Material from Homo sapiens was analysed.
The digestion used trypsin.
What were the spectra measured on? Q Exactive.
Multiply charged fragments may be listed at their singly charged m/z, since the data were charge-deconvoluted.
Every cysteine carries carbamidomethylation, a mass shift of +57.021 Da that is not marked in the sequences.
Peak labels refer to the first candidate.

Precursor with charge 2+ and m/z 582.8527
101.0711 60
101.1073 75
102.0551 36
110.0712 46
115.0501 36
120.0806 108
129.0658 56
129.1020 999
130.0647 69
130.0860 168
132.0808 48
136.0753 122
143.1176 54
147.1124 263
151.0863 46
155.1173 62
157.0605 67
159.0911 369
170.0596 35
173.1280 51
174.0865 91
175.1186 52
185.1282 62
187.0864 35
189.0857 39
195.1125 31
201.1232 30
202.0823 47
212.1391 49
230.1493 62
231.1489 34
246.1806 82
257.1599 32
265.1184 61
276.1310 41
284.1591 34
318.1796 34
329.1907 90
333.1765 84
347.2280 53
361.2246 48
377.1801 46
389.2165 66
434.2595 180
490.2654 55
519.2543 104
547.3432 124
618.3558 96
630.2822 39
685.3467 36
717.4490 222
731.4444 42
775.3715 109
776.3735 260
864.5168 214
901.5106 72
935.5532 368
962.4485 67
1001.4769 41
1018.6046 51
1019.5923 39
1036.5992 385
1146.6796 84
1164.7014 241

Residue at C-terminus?
Lysine, written K.

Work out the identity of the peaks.
a1 (101.1073) | imm(F) (120.0806) | y1-18 (129.1020) | y1-17 (130.0860) | y1 (147.1124) | b2-18 (212.1391) | b2 (230.1493) | y2 (246.1806) | int(AFG) (276.1310) | b3-17 (284.1591) | int(FGI) (318.1796) | y3 (347.2280) | int(TAFG) (377.1801) | int(AFGI) (389.2165) | y4 (434.2595) | y5 (547.3432) | b6 (618.3558) | y7 (717.4490) | b7 (731.4444) | y8 (864.5168) | b9-18 (901.5106) | y9 (935.5532) | y10 (1036.5992) | parent (1164.7014)

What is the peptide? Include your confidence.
{"KTAFGIISTVK": "99%"}

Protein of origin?
Ribonuclease P protein subunit p30 (RPP30, P78346), residues 236 to 246.

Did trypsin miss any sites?
1 (after K1).

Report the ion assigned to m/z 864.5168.
The ion y8 accounts for m/z 864.5168: the last 8 residues (FGIISTVK), charge 1+.